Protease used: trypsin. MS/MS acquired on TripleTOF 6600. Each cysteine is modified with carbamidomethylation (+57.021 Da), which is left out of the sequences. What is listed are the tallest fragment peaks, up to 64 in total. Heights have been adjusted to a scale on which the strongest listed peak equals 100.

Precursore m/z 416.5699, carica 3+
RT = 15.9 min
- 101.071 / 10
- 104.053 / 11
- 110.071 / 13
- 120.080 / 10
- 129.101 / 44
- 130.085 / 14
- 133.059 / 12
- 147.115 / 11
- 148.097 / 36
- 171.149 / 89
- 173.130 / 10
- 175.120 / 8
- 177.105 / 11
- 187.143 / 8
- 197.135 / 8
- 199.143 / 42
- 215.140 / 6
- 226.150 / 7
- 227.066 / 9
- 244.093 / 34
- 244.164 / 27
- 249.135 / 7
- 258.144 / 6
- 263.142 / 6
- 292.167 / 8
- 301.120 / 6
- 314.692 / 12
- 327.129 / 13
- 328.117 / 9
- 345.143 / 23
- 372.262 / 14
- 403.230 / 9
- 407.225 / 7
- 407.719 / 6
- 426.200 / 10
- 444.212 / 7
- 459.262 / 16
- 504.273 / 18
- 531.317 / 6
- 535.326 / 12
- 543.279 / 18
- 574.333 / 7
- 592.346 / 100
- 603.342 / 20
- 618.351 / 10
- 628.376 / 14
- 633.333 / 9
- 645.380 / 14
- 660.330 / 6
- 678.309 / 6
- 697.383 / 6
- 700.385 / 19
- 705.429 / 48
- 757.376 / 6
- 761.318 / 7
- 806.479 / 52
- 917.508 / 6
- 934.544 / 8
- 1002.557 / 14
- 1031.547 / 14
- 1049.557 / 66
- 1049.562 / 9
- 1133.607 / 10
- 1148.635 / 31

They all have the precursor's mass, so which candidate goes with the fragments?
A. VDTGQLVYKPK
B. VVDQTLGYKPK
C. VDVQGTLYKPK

Chosen: B (VVDQTLGYKPK). The b and y ion matches total 5 for A, 12 for B and 7 for C.

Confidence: almost certain
Fragment matches: 101.07 = immonium Q; 129.10 = y_1-H2O+; 130.09 = y_1-NH3+; 147.12 = y_1+; 171.15 = a_2+; 187.14 = internal TL-CO; 199.14 = b_2+; 215.14 = internal TL; 244.09 = internal DQ; 244.16 = y_2+; 292.17 = internal YK; 327.13 = internal DQT-H2O; 345.14 = internal DQT; 372.26 = y_3+; 444.21 = internal VDQT; 459.26 = y_8-NH3++; 535.33 = y_4+; 543.28 = b_5+; 592.35 = y_5+; 705.43 = y_6+; 806.48 = y_7+; 917.51 = y_8-NH3+; 934.54 = y_8+; 1031.55 = y_9-H2O+; 1049.56 = y_9+; 1148.64 = y_10+